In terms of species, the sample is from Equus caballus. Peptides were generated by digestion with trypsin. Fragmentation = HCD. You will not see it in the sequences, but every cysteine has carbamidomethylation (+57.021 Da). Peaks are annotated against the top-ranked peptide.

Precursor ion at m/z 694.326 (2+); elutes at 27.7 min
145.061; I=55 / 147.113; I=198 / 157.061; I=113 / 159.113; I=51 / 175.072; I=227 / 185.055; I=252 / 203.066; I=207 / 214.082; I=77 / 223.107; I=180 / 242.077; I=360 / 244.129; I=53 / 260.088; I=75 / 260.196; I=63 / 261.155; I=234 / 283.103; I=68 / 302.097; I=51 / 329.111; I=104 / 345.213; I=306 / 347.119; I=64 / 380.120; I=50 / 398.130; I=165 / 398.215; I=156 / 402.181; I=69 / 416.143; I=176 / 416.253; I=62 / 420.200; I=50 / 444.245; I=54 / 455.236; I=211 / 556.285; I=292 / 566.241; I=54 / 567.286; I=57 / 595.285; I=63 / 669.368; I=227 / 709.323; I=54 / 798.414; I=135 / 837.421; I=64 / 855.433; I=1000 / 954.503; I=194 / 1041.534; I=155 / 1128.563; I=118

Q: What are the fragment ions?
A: 147.113 [y1], 261.155 [y2], 398.215 [y3], 455.236 [y4], 556.285 [y5], 669.368 [y6], 798.414 [y7], 855.433 [y8], 954.503 [y9], 1041.534 [y10], 1128.563 [y11], 203.066 [b2], 260.088 [b3], 347.119 [b4], 244.129 [y2-NH3], 837.421 [y8-H2O], 185.055 [b2-H2O], 242.077 [b3-H2O], 329.111 [b4-H2O], 416.143 [b5-H2O], 175.072 [a2], 145.061 [int. SG]

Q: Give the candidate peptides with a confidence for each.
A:
#1 DSGSSVGEITGHNK (secure)

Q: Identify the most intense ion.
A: What appears at m/z 855.433 is y8, namely the last 8 residues (GEITGHNK), charge 1+.

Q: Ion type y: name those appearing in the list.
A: y1, y2, y3, y4, y5, y6, y7, y8, y9, y10 and y11.

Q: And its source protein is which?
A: WD repeat-containing protein 1 (WDR1, F6Z8W0), residues 134 to 147.

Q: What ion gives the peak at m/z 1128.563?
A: The identity of the m/z 1128.563 peak is y11: the last 11 residues (SSVGEITGHNK), charge 1+.